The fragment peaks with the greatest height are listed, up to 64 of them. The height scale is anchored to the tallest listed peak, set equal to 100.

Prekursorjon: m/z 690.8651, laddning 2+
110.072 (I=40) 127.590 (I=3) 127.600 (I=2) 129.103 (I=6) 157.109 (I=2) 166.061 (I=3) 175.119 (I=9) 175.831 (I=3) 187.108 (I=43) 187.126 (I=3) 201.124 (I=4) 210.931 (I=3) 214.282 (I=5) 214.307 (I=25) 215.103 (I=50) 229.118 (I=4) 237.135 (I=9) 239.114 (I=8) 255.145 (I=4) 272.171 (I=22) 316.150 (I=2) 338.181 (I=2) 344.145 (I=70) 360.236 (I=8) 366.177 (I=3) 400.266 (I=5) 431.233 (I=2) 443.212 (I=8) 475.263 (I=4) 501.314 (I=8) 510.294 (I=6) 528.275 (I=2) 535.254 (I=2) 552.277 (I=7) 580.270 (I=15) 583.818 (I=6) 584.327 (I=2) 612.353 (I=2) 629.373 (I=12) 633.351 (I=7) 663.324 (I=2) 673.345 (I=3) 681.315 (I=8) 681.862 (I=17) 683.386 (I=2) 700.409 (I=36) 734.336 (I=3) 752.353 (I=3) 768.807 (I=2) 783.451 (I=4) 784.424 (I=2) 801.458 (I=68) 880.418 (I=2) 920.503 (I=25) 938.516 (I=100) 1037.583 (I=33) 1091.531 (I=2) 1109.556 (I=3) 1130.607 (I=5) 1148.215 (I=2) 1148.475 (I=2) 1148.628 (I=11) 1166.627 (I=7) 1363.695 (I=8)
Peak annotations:
y1 +R 175.119
y2 +P 272.171
y3 +K 400.266
y4 +T 501.314
y5 +Q 629.373
y6 +A 700.409
y7 +T 801.458
y8 +H 938.516
y9 +V 1037.583
y10 +E 1166.627
y10^2 583.818
y11^2 +V 633.351
b2 +DV 215.103
b3 +E 344.145
b4 +V 443.212
b5 +H 580.270
b6 +T 681.315
b7 +A 752.353
b8 +Q 880.418
b10 +TK 1109.556
y1-H2O 157.109
y2-NH3 255.145
y6-NH3 683.386
y7-H2O 783.451
y7-NH3 784.424
y8-H2O 920.503
y9-H2O^2 510.294
a2 187.108
a3 316.150
a5 552.277
parent-H2O^2 681.862
internal-VE-CO 201.124
internal-VE 229.118
internal-VH 237.135
internal-HT 239.114
internal-VHT 338.181
internal-EVH 366.177
imm. H 110.072
Assignment: DVEVHTAQTKPR
ID confidence: confident, 99%
Mods: none | Elemental formula: C58H97N19O20 | Intensity explained: 85% | Backbone bonds with an ion: 11 of 11 | Specificity: one end was not made by the enzyme

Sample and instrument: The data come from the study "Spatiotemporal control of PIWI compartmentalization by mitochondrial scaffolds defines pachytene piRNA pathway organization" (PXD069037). Sample source (organism): Mus musculus. Experimental condition: material: testis; genotype: wild type; time: adult; extract: immunoprecipitate. The protease here was trypsin. Analysis was carried out on Q Exactive. The software merged each recognised isotope cluster into one peak at charge 1.